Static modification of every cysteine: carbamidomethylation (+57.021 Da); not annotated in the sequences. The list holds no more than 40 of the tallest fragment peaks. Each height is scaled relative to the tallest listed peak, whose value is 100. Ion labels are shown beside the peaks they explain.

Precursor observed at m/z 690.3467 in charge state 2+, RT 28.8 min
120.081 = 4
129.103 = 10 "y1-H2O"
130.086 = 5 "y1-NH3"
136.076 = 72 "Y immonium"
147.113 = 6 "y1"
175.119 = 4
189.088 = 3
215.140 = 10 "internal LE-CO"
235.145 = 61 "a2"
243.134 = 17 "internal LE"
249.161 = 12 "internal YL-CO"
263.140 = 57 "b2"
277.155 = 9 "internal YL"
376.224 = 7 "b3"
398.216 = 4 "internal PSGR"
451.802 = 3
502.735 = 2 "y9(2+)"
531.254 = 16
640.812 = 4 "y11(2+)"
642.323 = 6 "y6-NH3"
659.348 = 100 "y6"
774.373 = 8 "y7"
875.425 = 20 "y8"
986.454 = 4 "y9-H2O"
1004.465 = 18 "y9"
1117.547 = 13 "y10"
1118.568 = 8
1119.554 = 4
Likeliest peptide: VYLETDPSGRDK
Reliability: 99%
Chemical formula: C59H94N16O22
Calculated mass: 1378.6729 Da
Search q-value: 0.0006
Source protein: Scinderin (SCIN, A0A3Q2KS36)
Taxon: Equus caballus
Precursor neutral mass: 1378.679 Da

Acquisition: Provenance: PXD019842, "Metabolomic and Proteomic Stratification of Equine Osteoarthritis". The specimen is from Equus caballus. Synovial fluid from horses with varying osteoarthritis severity was analysed by label-free proteomics, both native and after ProteoMiner depletion. The study aims to find protein markers that stratify osteoarthritis severity. Recorded for this sample: material: synovial fluid; extract: ProteoMiner depleted. The digest was prepared with trypsin. The experiment used Q Exactive as its mass spectrometer.